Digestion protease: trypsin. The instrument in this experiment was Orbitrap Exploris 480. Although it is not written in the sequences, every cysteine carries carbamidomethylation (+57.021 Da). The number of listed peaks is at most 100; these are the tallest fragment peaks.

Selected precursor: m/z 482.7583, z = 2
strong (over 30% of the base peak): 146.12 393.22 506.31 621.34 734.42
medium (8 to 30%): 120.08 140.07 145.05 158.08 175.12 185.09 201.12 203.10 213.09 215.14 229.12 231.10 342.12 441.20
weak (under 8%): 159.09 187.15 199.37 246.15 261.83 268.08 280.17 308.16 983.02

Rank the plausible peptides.
ETIDIFAR
Estimated probability: 99%

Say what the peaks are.
120.08  immonium F
175.12  y1
203.10  a2
213.09  b2-18
231.10  b2
246.15  y2
393.22  y3
441.20  b4-18
506.31  y4
621.34  y5
734.42  y6

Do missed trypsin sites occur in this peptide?
No missed cleavages.

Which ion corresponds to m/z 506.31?
What appears at m/z 506.31 is y4, namely the last 4 residues (IFAR), charge 1+.